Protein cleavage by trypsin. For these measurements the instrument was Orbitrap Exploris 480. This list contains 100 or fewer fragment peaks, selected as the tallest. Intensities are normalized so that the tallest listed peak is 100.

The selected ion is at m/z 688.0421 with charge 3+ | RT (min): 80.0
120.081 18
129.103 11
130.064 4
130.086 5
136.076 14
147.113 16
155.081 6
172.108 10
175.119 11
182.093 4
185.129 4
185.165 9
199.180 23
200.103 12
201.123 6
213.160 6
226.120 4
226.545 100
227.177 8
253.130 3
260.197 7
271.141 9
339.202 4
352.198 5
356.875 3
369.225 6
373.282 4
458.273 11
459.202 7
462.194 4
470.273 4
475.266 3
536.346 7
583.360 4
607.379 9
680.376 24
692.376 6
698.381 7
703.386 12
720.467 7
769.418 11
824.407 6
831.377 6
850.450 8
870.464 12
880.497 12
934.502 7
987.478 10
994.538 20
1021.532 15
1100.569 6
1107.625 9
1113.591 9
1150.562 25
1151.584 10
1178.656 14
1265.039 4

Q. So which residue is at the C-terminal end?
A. That is arginine (R).

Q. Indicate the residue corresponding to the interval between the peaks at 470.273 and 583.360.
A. The gap comes to 113.087. The residue that fits is leucine or isoleucine (L/I), residue mass 113.084.

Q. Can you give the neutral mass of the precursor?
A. First m/z − 1.00728, then × 3: 2061.104 Da.

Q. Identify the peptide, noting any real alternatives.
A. {"HGPVIAQFVGSVTADITPPR": "99%"}

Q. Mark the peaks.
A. immonium F 120.081 | y1+ 175.119 | b7++ 352.198 | y3+ 369.225 | y4+ 470.273 | b9++ 475.266 | y5+ 583.360 | y13++ 680.376 | y6+ 698.381 | b7+ 703.386 | y7+ 769.418 | b8+ 850.450 | y8+ 870.464 | y18++ 934.502 | y11+ 1113.591